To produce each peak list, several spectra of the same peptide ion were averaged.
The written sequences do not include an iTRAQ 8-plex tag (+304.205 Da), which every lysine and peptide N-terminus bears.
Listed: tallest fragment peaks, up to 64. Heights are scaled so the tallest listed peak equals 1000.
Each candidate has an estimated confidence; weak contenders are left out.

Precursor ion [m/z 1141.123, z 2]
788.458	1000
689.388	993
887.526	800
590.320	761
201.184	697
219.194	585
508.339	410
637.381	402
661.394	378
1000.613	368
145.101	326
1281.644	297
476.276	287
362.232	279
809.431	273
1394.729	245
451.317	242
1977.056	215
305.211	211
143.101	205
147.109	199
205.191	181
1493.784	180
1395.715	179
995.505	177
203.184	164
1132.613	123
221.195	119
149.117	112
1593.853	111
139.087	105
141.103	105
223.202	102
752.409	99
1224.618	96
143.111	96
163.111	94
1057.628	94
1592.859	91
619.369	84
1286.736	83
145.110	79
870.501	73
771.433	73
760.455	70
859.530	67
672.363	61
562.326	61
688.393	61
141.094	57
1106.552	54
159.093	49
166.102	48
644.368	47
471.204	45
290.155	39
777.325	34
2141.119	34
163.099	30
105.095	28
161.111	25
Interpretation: GNNVVVLGTQWGDEGK 0.99
Source protein: Adenylosuccinate synthetase (purA, P0A7D4); Location: 2-17; Residues the ladder does not order: T9-Q10
Peak annotations:
788.458	1000 (b(5))
689.388	993 (b(4))
887.526	800 (b(6))
590.320	761 (b(3))
201.184	697 (n/a)
219.194	585 (n/a)
508.339	410 (y(2))
637.381	402 (y(3))
661.394	378 (a(4))
1000.613	368 (b(7))
145.101	326 (n/a)
1281.644	297 (y(9))
476.276	287 (b(2))
362.232	279 (b(1))
809.431	273 (y(5))
1394.729	245 (y(10))
451.317	242 (y(1))
1977.056	215 (n/a)
305.211	211 (tag ion)
143.101	205 (n/a)
147.109	199 (n/a)
205.191	181 (n/a)
1493.784	180 (y(11))
1395.715	179 (y(10) 13C)
995.505	177 (y(6))
203.184	164 (n/a)
1132.613	123 (p-NH3^2)
221.195	119 (n/a)
149.117	112 (n/a)
1593.853	111 (y(12) 13C)
139.087	105 (n/a)
141.103	105 (n/a)
223.202	102 (n/a)
752.409	99 (y(4))
1224.618	96 (y(8))
143.111	96 (n/a)
163.111	94 (n/a)
1057.628	94 (b(8))
1592.859	91 (y(12))
619.369	84 (y(3)-H2O)
1286.736	83 (b(10))
145.110	79 (n/a)
870.501	73 (b(6)-NH3)
771.433	73 (b(5)-NH3)
760.455	70 (a(5))
859.530	67 (a(6))
672.363	61 (b(4)-NH3)
562.326	61 (a(3))
688.393	61 (n/a)
141.094	57 (n/a)
1106.552	54 (y(7)-NH3)
159.093	49 (immonium W)
166.102	48 (n/a)
644.368	47 (n/a)
471.204	45 (n/a)
290.155	39 (n/a)
777.325	34 (n/a)
2141.119	34 (n/a)
163.099	30 (n/a)
105.095	28 (n/a)
161.111	25 (n/a)

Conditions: Species: Escherichia coli. The data were collected using HCD fragmentation.